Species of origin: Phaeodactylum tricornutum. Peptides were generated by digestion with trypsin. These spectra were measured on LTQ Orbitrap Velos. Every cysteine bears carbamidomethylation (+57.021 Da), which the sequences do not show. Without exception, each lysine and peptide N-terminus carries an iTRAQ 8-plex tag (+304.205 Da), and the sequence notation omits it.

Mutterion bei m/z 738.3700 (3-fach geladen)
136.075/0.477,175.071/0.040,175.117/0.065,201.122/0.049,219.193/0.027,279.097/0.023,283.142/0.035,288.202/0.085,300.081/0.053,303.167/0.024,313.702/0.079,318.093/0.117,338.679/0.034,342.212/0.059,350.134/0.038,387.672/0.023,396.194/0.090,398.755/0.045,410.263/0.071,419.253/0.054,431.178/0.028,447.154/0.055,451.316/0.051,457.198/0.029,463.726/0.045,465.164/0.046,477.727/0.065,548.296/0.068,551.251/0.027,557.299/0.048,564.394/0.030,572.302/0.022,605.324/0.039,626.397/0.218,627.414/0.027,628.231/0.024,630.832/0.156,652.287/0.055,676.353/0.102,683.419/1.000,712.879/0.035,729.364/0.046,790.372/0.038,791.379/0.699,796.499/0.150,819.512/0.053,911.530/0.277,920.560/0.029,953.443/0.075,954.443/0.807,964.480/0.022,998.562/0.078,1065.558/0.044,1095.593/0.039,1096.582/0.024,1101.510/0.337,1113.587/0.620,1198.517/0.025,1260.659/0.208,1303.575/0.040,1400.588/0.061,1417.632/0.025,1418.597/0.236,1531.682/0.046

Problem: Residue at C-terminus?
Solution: It is arginine (R).

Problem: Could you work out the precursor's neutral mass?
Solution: 2212.088 Da, calculated as (m/z − 1.00728) × 3.

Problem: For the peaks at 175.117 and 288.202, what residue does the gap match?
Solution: The residue matching the gap of 113.085 is leucine or isoleucine (L/I), residue mass 113.084.

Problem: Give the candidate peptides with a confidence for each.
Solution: NEGADYFNSDIGPQILR
P(correct): 0.99

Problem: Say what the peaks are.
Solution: [(136.08, "imm. Y"), (175.12, "y1"), (279.10, "int. DY"), (288.20, "y2"), (313.70, "y5++"), (342.21, "y6++"), (350.13, "int. ADY"), (398.76, "y7++"), (419.25, "b1"), (548.30, "b2"), (605.32, "b3"), (626.40, "y5"), (676.35, "b4"), (683.42, "y6"), (791.38, "b5"), (796.50, "y7"), (911.53, "y8"), (954.44, "b6"), (998.56, "y9"), (1101.51, "b7"), (1198.52, "b8-NH3"), (1400.59, "b10-NH3"), (1417.63, "b10")]

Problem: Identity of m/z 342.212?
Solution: Assignment for m/z 342.212: y6++, i.e. the last 6 residues (GPQILR), charge 2+.

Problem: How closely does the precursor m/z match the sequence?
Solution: Compared with the calculated m/z (738.3762), the error amounts to -8.4 ppm.